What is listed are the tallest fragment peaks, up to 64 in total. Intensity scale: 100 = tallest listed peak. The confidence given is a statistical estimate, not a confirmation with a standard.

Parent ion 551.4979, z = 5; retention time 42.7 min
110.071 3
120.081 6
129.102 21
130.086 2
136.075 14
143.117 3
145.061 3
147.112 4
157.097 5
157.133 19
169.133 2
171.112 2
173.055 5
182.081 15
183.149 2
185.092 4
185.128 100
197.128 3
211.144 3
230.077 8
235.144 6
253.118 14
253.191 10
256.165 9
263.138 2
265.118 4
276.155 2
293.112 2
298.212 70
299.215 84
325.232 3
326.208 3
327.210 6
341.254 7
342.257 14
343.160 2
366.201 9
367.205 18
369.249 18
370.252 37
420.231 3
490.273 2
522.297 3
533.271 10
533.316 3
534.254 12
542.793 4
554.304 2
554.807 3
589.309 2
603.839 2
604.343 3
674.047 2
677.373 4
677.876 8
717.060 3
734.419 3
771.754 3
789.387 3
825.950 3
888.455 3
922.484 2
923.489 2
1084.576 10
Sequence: DGGLVYEAGLKPNNLKPVVAEFHGTK
How sure: 90%
Other contenders: -
Modifications: none
Formula: C125H197N33O37
Calculated monoisotopic mass: 2752.4548 Da
Mass error: -0.6 ppm
Bond coverage: 11 of 25
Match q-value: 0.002
Protein: Serotransferrin (TF, Q29443)
Location: 81-106
Protein's organism: Bos taurus
Measured neutral mass: 2752.453 Da
Matched peaks: 110.07 H immonium, 120.08 F immonium, 129.10 y1-H2O, 130.09 y1-NH3, 136.08 Y immonium, 145.06 a2, 147.11 y1, 173.06 b2, 230.08 b3, 343.16 b4, 542.79 y10²⁺, 589.31 y5, 674.05 y19³⁺, 717.06 y20³⁺, 789.39 y7, 825.95 y15²⁺, 888.46 y8, 1084.58 y10

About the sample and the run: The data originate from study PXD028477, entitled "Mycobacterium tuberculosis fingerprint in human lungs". Species in the dataset: Homo sapiens and Mycobacterium tuberculosis H37Rv. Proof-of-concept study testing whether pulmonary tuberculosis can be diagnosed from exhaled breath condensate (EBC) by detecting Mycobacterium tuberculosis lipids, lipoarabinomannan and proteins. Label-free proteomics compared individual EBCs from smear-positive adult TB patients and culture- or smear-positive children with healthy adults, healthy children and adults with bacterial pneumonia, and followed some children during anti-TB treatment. Conditions of this sample: material: exhaled breath condensate; extract: total protein, trypsin digest. Enzyme: trypsin. The instrument used was Q Exactive HF-X.